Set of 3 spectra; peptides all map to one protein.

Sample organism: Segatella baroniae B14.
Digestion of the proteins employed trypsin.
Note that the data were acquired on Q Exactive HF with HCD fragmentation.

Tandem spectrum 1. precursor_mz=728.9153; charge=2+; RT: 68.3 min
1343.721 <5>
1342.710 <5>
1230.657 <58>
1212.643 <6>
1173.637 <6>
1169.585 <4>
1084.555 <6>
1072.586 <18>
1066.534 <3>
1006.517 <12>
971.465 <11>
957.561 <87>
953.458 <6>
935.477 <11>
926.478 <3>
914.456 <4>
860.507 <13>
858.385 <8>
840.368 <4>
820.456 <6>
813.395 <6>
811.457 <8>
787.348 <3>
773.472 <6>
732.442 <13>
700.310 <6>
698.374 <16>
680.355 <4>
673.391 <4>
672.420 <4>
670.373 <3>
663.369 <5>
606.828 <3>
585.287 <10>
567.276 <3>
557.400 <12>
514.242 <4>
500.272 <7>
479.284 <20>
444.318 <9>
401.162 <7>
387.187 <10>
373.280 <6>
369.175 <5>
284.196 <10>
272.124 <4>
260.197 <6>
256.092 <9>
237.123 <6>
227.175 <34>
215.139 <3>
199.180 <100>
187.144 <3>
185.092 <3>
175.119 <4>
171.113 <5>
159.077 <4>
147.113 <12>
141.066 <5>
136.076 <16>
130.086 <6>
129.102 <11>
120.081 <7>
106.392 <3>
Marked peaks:
y1 +K	147.113
y2 +I	260.197
y3 +L	373.280
y4 +A	444.318
y5 +L	557.400
y7 +TD	773.472
y8 +S	860.507
y9 +P	957.561
y9^2+	479.284
y10 +D	1072.586
y11 +T	1173.637
y12 +G	1230.657
b2 +II	227.175
b3 +G	284.196
b5 +TD	500.272
b11	1084.555
y1-18	129.102
y1-17	130.086
y12-18	1212.643
y12-18^2+	606.828
y13-18^2+	663.369
b11-18	1066.534
a2	199.180
int GT-18	141.066
int GT	159.077
int IG	171.113
int PS	185.092
int IGTD	387.187
int PSTDLA	585.287
Proposed peptide: IIGTDPSTDLALIK
Confidence: firm
Other candidates: nothing close

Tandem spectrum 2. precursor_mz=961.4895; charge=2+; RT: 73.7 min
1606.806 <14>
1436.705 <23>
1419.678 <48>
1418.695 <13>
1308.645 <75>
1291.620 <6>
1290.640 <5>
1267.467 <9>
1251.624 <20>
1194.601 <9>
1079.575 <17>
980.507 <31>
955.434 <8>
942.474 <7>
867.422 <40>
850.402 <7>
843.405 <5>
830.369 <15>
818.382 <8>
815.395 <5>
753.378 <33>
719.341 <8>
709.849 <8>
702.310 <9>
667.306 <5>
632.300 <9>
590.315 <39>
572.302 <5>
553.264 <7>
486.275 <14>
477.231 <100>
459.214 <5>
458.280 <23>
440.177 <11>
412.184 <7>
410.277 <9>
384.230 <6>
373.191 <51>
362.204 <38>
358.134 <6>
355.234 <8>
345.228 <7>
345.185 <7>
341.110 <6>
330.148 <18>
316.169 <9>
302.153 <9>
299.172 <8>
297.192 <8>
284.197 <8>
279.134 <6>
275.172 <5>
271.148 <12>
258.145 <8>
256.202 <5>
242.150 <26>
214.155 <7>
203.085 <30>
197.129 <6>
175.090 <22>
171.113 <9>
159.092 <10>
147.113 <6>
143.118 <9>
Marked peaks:
y1 +K	147.113
y2 +Q	275.172
y3 +S	362.204
y4 +N[Deamidated]	477.231
y5 +I	590.315
y6 +Y	753.378
y7 +N	867.422
y8 +L	980.507
y9 +V	1079.575
y10 +D	1194.601
y11 +G	1251.624
y12 +G	1308.645
y13 +Q	1436.705
y15 +GI	1606.806
b2 +AM	203.085
b3 +L	316.169
b4 +G	373.191
b5 +I	486.275
b9	843.405
b10 +V	942.474
y2-17	258.145
y5-18	572.302
y7-17	850.402
y12-18	1290.640
y12-17	1291.620
y13-18	1418.695
y13-17	1419.678
y13-18^2+	709.849
a2	175.090
a5	458.280
int LG-28	143.118
int LG	171.113
int IQ-28	214.155
int IQ	242.150
int LGI	284.197
int GIQ	299.172
int MLG	302.153
int QGGD	358.134
Proposed peptide: AMLGIQGGDVLNYIN[Deamidated]SQK
Confidence: firm
Other candidates: nothing close

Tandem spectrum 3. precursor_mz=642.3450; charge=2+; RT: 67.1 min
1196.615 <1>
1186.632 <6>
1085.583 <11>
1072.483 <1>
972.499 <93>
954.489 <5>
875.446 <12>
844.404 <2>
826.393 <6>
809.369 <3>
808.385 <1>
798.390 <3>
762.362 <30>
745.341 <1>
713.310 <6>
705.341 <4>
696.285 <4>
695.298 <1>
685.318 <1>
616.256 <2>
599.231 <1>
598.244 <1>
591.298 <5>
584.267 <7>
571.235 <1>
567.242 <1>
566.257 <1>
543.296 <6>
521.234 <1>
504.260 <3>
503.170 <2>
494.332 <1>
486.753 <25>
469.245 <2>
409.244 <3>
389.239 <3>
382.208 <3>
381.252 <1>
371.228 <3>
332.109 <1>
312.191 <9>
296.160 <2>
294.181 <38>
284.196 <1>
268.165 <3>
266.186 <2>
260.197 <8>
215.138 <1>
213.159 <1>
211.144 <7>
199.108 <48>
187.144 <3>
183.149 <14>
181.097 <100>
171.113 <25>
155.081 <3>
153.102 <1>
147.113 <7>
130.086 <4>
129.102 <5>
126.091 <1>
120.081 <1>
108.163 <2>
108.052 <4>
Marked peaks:
y1 +K	147.113
y2 +L	260.197
y3 +E	389.239
y5 +SD	591.298
y6 +N	705.341
y7 +G	762.362
y8 +I	875.446
y9 +P	972.499
y9^2+	486.753
y10 +L	1085.583
y10^2+	543.296
y11 +T	1186.632
b2 +PT	199.108
b3 +L	312.191
b4 +P	409.244
y1-18	129.102
y1-17	130.086
y3-18	371.228
y7-17	745.341
y9-18	954.489
b2-18	181.097
b3-18	294.181
a2	171.113
a3	284.196
a4	381.252
int LP-28	183.149
int TL-28	187.144
int LP	211.144
int TL	215.138
int PIG	268.165
int SDE	332.109
int PIGN	382.208
int PIGNSD	584.267
Proposed peptide: PTLPIGNSDELK
Confidence: firm
Other candidates: nothing close

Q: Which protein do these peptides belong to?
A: Probable periplasmic serine endoprotease DegP-like (htrA, D8DWJ3).

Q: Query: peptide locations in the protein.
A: IIGTDPSTDLALIK (147-160), PTLPIGNSDELK (167-178), AMLGIQGGDVLNYINSQK (285-302).

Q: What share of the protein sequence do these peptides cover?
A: Covered residues: 44/492 (9%).